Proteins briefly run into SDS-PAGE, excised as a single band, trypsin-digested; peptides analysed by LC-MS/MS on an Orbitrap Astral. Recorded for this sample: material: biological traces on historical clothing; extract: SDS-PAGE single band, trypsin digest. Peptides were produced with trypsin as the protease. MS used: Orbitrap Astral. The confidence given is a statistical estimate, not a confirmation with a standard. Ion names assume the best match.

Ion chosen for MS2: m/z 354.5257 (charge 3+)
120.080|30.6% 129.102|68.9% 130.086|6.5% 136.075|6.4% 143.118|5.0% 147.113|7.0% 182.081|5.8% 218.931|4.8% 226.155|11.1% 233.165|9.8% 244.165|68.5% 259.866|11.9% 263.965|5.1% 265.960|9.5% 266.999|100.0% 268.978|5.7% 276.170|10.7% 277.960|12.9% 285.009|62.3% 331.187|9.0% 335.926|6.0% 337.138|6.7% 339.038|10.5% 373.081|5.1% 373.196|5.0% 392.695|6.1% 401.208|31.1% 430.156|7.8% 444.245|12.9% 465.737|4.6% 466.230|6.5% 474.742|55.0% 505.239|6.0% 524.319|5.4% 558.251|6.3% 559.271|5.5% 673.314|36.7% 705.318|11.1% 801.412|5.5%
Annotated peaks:
120.080 imm. F
129.102 y1-H2O
130.086 y1-NH3
147.113 y1
226.155 y2-H2O
233.165 a2
244.165 y2
276.170 int. FK
392.695 y7-NH3²⁺
401.208 y7²⁺
430.156 int. NDAE
444.245 y4
465.737 y8-H2O²⁺
466.230 y8-NH3²⁺
474.742 y8²⁺
505.239 int. FKND
559.271 y5
673.314 y6
801.412 y7
Ranking:
1) IFKNDAEPK, secure
Elemental formula: C48H76N12O15
Calculated mass: 1060.5553 Da
Mass error: -0.0 ppm
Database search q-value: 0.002
Neutral mass: 1060.555 Da